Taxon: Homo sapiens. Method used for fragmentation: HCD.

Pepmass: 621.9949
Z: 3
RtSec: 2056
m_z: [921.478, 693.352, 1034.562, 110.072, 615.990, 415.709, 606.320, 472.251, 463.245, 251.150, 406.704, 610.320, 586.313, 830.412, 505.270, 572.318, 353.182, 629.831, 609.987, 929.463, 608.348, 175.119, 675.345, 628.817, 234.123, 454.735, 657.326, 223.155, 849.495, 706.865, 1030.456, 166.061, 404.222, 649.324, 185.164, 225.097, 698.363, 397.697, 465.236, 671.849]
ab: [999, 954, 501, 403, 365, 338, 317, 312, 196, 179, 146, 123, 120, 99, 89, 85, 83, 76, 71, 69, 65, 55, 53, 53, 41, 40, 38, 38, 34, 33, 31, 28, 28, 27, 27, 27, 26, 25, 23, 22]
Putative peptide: [-17.0265]-QLQVRPTDLHSTTQTR (prob. 99%)
Modifications: cyclisation to pyroglutamate on the N-terminus; Elemental formula: C78H130N26O27; Precursor mass error: +1.6 ppm; Bond coverage: 10 of 15; Protein: Cytochrome P450 2S1 (CYP2S1, Q96SQ9); Position in protein: 489-504; Species: Homo sapiens; Neutral mass: 1862.963 Da; Residues the ladder does not order: Q1-Q3, P6-D8, Q14-T15
Peak annotations:
921.478,b8+
693.352,y6+
1034.562,b9+
110.072,immonium H
615.990,precursor-H2O+++
415.709,y7++
606.320,y5+
472.251,y8++
463.245,y8-H2O++
251.150,int LH
406.704,y7-H2O++
586.313,b10++
830.412,y7+
505.270,y4+
353.182,b3+
629.831,b11++
608.348,b5+
175.119,y1+
675.345,y6-H2O+
628.817,y11++
223.155,int LH-CO
706.865,y12++
404.222,y3+
225.097,int HS